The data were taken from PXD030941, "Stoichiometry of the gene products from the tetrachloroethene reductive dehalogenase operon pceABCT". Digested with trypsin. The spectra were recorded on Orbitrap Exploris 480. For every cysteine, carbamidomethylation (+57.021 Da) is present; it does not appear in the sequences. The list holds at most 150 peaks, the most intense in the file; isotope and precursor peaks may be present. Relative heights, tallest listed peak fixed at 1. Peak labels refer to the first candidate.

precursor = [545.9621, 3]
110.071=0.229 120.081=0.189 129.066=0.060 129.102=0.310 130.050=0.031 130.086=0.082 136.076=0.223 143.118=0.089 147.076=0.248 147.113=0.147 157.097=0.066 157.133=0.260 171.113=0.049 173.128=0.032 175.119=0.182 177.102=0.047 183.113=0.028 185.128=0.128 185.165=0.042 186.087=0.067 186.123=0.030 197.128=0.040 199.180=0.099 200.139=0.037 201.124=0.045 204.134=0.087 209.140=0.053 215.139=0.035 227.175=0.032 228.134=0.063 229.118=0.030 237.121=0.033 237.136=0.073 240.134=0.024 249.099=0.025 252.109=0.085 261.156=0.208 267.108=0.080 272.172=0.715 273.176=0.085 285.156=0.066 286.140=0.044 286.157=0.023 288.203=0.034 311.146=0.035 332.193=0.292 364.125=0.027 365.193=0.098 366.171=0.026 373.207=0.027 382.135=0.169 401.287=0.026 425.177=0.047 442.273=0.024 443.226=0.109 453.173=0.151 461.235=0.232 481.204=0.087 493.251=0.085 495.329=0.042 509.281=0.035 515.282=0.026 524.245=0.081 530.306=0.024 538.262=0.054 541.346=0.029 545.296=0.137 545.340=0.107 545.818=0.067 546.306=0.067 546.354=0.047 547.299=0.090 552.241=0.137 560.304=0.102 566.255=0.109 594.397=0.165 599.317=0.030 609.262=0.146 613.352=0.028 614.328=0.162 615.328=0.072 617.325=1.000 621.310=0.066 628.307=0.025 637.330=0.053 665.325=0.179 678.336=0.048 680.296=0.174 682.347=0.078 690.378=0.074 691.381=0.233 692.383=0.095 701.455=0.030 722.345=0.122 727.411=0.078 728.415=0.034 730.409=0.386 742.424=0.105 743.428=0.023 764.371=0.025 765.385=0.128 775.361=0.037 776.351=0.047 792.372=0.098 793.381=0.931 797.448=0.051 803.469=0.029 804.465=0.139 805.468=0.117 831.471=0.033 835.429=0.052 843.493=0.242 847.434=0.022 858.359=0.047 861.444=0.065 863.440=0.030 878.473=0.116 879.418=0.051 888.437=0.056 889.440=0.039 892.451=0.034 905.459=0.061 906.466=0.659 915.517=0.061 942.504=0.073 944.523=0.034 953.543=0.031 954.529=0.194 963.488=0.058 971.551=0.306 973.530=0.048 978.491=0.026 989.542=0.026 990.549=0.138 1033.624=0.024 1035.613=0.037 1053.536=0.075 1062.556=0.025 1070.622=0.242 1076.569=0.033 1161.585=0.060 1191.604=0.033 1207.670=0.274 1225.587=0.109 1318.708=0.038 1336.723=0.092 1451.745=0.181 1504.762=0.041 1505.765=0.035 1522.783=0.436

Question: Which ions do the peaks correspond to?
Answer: y1 +K 147.113 | y2 +G 204.134 | y3 +G 261.156 | y4 +A 332.193 | y5 +E 461.235 | y6 +V 560.304 | y7 +G 617.325 | y8 +I 730.409 | y9 +L 843.493 | y10 +Q 971.551 | y11 +V 1070.622 | y12 +H 1207.670 | y13 +E 1336.723 | y14 +D 1451.745 | y15 +A 1522.783 | b2 +LA 185.128 | b5 +DEH 566.255 | b6 +V 665.325 | b7 +Q 793.381 | b8 +L 906.466 | b10 +IG 1076.569 | y1-H2O 129.102 | y1-NH3 130.086 | y2-H2O 186.123 | y5-H2O 443.226 | y7-H2O 599.317 | y10-H2O 953.543 | y10-NH3 954.529 | y13-H2O 1318.708 | y15-H2O 1504.762 | b7-NH3 776.351 | a2 157.133 | a5 538.262 | a6 637.330 | a7 765.385 | a8 878.473 | int(AG) 129.066 | int(IG-CO) 143.118 | int(GV) 157.097 | int(IG) 171.113 | int(AGG) 186.087 | int(LI-CO) 199.180 | int(VQ-CO) 200.139 | int(VE-CO) 201.124 | int(HV-CO) 209.140 | int(LI) 227.175 | int(VQ) 228.134 | int(VE) 229.118 | int(HV) 237.136 | int(EH-H2O) 249.099 | int(EH) 267.108 | int(GVE) 286.140 | int(DEH-H2O) 364.125 | int(HVQ) 365.193 | int(DEH) 382.135 | int(ADEH) 453.173 | int(DEHV) 481.204 | imm. H 110.071 | y15-H2O isotope 1505.765

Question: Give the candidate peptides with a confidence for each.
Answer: LADEHVQLIGVEAGGK
How sure: high, 99%

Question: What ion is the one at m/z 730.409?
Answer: The ion at m/z 730.409 is y8, corresponding to the last 8 residues (IGVEAGGK), charge 1+.

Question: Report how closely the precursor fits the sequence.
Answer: Using the theoretical m/z of 545.9615, one obtains an error of +1.0 ppm.